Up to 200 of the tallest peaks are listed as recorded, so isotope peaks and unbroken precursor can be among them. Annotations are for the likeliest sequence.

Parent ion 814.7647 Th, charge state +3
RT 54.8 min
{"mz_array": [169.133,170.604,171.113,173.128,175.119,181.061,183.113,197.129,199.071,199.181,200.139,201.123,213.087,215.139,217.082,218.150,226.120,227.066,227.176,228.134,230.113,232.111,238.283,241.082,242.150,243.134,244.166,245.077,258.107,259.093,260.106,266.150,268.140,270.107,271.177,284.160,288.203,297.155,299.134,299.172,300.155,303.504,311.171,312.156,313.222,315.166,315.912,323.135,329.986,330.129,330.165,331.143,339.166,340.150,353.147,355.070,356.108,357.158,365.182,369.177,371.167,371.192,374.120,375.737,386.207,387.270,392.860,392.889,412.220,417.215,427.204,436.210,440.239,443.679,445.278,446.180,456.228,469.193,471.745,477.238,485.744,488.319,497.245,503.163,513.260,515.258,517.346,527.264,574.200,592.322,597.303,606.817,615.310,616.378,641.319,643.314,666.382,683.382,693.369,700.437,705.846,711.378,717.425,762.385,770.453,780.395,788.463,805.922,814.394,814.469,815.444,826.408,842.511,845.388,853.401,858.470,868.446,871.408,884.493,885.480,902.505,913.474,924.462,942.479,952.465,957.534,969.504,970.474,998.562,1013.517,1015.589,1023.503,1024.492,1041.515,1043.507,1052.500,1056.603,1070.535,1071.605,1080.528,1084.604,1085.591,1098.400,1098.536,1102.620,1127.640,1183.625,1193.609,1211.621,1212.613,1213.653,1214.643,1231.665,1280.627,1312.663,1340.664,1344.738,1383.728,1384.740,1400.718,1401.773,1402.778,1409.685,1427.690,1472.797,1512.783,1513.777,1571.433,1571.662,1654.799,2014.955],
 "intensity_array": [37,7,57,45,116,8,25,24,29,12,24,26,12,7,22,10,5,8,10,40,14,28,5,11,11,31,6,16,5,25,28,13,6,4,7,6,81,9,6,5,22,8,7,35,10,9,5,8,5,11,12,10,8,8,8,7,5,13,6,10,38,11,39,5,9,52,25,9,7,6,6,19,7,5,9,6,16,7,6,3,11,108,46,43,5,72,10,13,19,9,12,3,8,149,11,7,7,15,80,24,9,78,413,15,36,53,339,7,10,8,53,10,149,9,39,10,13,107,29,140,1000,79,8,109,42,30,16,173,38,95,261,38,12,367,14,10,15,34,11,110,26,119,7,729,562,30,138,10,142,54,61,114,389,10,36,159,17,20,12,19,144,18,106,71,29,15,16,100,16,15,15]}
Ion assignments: 169.133 internal-PV-CO | 171.113 internal-VA | 173.128 internal-SL-CO | 175.119 y1 | 183.113 internal-SL-H2O | 197.129 internal-PV | 199.071 internal-ES-H2O | 200.139 internal-LN-CO | 201.123 internal-SL | 213.087 b2-H2O | 215.139 internal-LE-CO | 217.082 internal-ES | 228.134 internal-LN | 230.113 internal-TQ | 232.111 internal-VC[Carbamidomethyl]-CO | 242.150 internal-AGL | 243.134 internal-LE | 260.106 internal-VC[Carbamidomethyl] | 271.177 y2-NH3 | 288.203 y2 | 297.155 internal-SLN-H2O | 299.172 internal-LNA | 300.155 internal-GLE | 312.156 internal-LES-H2O | 315.166 internal-SLN | 330.165 internal-LES | 331.143 internal-C[Carbamidomethyl]VA | 357.158 internal-PVC[Carbamidomethyl] | 371.192 internal-AGLE | 386.207 internal-SLNA | 387.270 y3 | 427.204 b7-H2O 2+ | 436.210 b7 2+ | 456.228 internal-PVC[Carbamidomethyl]V | 485.744 b8 2+ | 488.319 y4 | 497.245 b4-H2O | 513.260 internal-RPVC[Carbamidomethyl] | 515.258 b4 | 527.264 internal-PVC[Carbamidomethyl]VA | 597.303 b11-H2O 2+ | 616.378 y5 | 683.382 a6 | 693.369 b6-H2O | 711.378 b6 | 717.425 y6 | 762.385 b14-NH3 2+ | 770.453 y7-H2O | 788.463 y7 | 853.401 b7-H2O | 871.408 b7 | 884.493 y8-H2O | 885.480 y8-NH3 | 902.505 y8 | 942.479 a8 | 952.465 b8-H2O | 970.474 b8 | 998.562 y9-NH3 | 1013.517 a9 | 1015.589 y9 | 1023.503 b9-H2O | 1024.492 b9-NH3 | 1041.515 b9 | 1070.535 a10 | 1080.528 b10-H2O | 1084.604 y10-H2O | 1085.591 y10-NH3 | 1098.536 b10 | 1102.620 y10 | 1183.625 a11 | 1193.609 b11-H2O | 1211.621 b11 | 1213.653 y11-H2O | 1214.643 y11-NH3 | 1231.665 y11 | 1312.663 a12 | 1340.664 b12 | 1344.738 y12 | 1401.773 y13 | 1402.778 y13 isotope | 1409.685 b13-H2O | 1427.690 b13 | 1472.797 y14
Proposed peptides:
* ETQRPVC[Carbamidomethyl]VAGLESLNATQTVLR (99%)
PTMs: carbamidomethylation on C7 | Elemental formula: C102H176N32O35S | Mass error: +1.1 ppm | Intensity explained: 84% | Cleavages seen: 17 of 21 | Order not fixed by the main ion series: E1-R4, P5-V6

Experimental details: Sample organism: Schistosoma mansoni. The sample: material: esophageal fragment; time: adult, 45 days after mouse infection. Protease used: trypsin.